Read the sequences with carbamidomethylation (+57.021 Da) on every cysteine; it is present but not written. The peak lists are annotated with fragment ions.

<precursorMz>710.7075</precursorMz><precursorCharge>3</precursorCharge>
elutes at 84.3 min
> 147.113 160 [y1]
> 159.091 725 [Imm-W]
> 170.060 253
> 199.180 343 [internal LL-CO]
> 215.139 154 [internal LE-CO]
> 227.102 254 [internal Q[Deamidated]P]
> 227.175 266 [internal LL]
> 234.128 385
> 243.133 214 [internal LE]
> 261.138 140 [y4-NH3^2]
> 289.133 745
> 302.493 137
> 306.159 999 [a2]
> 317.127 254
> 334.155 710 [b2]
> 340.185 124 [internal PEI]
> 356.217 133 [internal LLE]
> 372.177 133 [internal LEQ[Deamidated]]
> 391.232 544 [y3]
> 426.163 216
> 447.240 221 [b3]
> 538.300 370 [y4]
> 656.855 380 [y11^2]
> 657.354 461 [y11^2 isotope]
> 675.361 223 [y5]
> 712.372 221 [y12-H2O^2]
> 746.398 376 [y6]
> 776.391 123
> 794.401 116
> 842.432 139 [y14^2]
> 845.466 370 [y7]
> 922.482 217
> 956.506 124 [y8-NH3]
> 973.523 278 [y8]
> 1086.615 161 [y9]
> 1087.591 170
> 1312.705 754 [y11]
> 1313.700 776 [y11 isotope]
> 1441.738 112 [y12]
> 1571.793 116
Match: WFLLEQ[Deamidated]PEIQVAHFPFK (0.95)
Modified residues: deamidation on Q6
Chemical formula: C106H148N22O25
Theoretical neutral mass: 2129.0986 Da
Cleavages seen: 12 of 16
Source protein: Alpha-2-antiplasmin (SERPINF2, P08697)
Observed mass: 2129.101 Da
Residues whose order the peaks leave open: W1-F2, L4-E5, P7-E8, P15-F16

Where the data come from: Source species: Homo sapiens. Experimental condition: material: depleted plasma; treatment: adalimumab; clinical group: axial spondyloarthritis, non-responder. Enzyme: trypsin. The peptides were measured on Q Exactive HF.